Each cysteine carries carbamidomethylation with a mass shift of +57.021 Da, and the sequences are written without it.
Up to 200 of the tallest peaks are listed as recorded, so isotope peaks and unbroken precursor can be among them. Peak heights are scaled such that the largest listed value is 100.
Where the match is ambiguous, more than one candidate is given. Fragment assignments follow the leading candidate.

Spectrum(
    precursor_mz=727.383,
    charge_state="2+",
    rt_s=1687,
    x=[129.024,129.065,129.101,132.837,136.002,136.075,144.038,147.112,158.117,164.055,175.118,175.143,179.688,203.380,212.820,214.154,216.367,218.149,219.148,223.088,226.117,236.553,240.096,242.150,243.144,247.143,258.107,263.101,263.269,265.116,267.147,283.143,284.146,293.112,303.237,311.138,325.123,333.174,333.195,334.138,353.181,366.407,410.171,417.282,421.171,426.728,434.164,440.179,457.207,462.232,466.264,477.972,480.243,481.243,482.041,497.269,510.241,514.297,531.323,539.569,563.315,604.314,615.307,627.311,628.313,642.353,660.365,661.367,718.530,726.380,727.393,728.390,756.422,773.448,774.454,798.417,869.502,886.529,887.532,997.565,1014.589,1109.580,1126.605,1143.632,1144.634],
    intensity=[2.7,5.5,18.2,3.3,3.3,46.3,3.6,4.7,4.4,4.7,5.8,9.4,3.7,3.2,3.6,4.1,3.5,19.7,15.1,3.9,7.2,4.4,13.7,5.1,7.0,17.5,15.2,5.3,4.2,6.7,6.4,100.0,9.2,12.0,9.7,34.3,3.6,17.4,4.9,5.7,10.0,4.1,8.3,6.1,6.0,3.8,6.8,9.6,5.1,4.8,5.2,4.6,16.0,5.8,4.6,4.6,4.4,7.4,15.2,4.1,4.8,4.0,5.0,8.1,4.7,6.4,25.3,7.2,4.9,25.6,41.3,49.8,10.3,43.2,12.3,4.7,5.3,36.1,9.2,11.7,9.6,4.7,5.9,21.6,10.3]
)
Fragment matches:
  129.10 y1-H2O
  136.08 Imm-Y
  147.11 y1
  214.15 internal QI-CO
  240.10 internal EQ-H2O
  242.15 internal QI
  258.11 internal EQ
  265.12 internal YE-CO
  283.14 a2
  284.15 a2 isotope
  293.11 internal YE
  303.24 y2
  311.14 b2
  417.28 y3
  421.17 internal YEQ
  440.18 b3
  514.30 y4-NH3
  531.32 y4
  563.32 y9-H2O(2+)
  642.35 y5-H2O
  660.37 y5
  661.37 y5 isotope
  756.42 y6-NH3
  773.45 y6
  774.45 y6 isotope
  869.50 y7-NH3
  886.53 y7
  887.53 y7 isotope
  997.57 y8-NH3
  1014.59 y8
  1126.61 y9-NH3
  1143.63 y9
  1144.63 y9 isotope
Match: FYEQILENNK(+28.03)K
Conf.: 85%
Next best: none of these - 15%
PTMs: dimethylation on K10
Formula: C67H104N16O20
Intensity explained: 56%
Backbone bonds with an ion: 9 of 10
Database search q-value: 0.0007
Protein: Carbonic anhydrase 2 (Fjoh_4763, A5FAL3)
Protein's organism: Flavobacterium johnsoniae

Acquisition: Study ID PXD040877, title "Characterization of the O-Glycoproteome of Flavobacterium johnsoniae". Sample organism: Flavobacterium johnsoniae UW101. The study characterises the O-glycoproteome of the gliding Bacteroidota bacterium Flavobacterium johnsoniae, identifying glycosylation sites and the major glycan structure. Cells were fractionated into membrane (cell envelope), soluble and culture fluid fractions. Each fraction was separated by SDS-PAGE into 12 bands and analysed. Experimental condition: strain: UW101; material: soluble fraction; extract: SDS-PAGE gel bands, trypsin digest. The proteins underwent trypsin digestion. Source instrument: Orbitrap Fusion Lumos.